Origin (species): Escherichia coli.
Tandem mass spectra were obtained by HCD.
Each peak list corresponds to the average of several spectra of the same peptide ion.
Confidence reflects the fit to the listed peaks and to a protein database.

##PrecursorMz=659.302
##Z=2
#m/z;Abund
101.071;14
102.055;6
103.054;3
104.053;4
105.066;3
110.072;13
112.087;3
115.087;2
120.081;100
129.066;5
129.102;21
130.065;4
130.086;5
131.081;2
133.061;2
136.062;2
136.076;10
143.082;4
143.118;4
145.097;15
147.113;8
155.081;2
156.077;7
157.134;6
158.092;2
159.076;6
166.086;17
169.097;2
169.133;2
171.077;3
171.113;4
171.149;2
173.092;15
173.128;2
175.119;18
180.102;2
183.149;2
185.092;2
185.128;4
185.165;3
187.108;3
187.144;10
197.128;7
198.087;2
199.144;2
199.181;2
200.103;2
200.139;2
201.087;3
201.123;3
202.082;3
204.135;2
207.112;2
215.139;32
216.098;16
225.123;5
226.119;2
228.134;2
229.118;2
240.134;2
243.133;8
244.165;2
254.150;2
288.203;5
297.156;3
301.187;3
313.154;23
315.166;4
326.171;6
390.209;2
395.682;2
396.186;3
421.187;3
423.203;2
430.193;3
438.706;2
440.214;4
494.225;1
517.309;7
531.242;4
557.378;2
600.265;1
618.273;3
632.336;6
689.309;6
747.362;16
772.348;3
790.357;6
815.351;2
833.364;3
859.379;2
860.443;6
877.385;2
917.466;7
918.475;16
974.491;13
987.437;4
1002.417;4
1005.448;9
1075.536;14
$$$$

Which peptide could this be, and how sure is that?
#1 TADKDSATSQFF, secure

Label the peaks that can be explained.
Q immonium = 101.071 | F immonium = 120.081 | a2 = 145.097 | b2-H2O = 155.081 | y1 = 166.086 | b2 = 173.092 | y2 = 313.154 | internal ADK = 315.166 | b8^2 = 395.682 | y3-H2O = 423.203 | b9-H2O^2 = 430.193 | b10-H2O^2 = 494.225 | b5 = 531.242 | b6-H2O = 600.265 | b6 = 618.273 | b7 = 689.309 | b8-H2O = 772.348 | b8 = 790.357 | b9-H2O = 859.379 | b9 = 877.385 | b10-H2O = 987.437 | b10 = 1005.448